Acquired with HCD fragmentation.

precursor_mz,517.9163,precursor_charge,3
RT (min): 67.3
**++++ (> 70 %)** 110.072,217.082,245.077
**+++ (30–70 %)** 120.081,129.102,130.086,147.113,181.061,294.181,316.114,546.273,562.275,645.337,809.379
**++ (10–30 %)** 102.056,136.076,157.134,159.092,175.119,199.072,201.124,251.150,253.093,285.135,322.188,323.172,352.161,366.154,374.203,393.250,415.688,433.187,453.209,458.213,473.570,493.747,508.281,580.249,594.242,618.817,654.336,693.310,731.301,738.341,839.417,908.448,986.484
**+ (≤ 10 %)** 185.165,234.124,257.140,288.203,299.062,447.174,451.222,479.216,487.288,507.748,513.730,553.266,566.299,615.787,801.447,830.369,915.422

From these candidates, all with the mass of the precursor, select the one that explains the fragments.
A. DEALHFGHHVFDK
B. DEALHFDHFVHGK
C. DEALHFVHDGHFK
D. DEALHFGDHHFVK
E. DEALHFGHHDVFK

Select E (DEALHFGHHDVFK).

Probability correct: 0.99
Peak identities: {"y1 +K": 147.11, "y2 +F": 294.18, "y3 +V": 393.25, "y4 +D": 508.28, "y5 +H": 645.34, "y5^2": 323.17, "y7 +GH": 839.42, "y8 +F": 986.48, "y8^2": 493.75, "y9^2 +H": 562.28, "y10^2 +L": 618.82, "y11^2 +A": 654.34, "b2 +DE": 245.08, "b3 +A": 316.11, "b10^2": 580.25, "y1-H2O": 129.10, "y1-NH3": 130.09, "y9-H2O^2": 553.27, "b9-H2O^2": 513.73, "a2": 217.08, "internal LH": 251.15, "internal HD": 253.09, "internal HF-CO": 257.14, "internal HF": 285.14, "internal ALH": 322.19, "internal HDV": 352.16, "internal GHHD": 447.17, "internal HFGH": 479.22, "Imm-E": 102.06, "Imm-H": 110.07, "Imm-F": 120.08}